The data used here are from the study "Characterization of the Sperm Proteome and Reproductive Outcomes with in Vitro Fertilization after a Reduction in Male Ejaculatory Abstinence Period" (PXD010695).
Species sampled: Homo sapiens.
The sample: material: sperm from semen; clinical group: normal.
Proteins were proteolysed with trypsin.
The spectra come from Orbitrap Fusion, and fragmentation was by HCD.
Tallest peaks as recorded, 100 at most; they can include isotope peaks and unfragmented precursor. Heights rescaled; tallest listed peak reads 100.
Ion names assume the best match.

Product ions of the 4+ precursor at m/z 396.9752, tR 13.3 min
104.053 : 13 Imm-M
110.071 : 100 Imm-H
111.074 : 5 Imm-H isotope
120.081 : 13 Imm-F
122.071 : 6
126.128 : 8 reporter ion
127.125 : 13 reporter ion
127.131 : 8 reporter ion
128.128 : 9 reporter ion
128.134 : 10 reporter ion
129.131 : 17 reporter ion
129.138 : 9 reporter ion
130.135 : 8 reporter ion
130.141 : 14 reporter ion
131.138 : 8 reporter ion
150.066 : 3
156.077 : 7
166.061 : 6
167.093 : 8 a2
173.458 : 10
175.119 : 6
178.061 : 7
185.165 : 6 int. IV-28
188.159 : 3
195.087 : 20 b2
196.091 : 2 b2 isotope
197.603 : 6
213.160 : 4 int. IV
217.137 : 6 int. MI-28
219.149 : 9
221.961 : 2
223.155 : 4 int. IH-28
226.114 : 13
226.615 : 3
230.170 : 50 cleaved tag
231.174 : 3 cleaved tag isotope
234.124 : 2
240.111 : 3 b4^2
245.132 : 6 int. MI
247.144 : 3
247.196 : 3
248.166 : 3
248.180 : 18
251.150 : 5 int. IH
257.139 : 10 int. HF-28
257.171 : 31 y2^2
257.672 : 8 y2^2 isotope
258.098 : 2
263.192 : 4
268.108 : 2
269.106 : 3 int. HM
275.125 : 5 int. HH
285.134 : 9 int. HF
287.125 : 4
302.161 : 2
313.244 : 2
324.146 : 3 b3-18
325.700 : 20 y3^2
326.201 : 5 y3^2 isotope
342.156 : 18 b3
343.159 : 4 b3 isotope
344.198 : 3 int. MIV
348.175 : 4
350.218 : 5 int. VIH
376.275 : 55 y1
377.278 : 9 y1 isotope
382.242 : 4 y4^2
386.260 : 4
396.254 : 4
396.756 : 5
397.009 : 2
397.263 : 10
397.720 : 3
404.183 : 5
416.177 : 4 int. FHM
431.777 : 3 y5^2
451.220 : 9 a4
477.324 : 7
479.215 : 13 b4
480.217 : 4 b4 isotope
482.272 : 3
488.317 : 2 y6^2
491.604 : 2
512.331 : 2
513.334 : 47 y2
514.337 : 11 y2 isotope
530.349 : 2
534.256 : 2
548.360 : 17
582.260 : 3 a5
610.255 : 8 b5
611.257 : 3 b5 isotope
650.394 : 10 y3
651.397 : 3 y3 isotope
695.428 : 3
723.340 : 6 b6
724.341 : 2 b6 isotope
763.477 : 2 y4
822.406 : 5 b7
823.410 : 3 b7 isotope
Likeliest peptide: GHFHMIVIHHK(+229.16), confident
Modified residues: a TMT 6/10/11-plex tag on K11
Chemical formula: C71[13C]4H114N21[15N]O14S
Calculated mass: 1583.8710 Da
Precursor mass error: +0.4 ppm
Matched intensity: 77%
Cleavages seen: 9 of 10
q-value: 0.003
Protein: Semenogelin-2 (SEMG2, Q02383)
Species: Homo sapiens
Order not shown by the fragments: G1-H2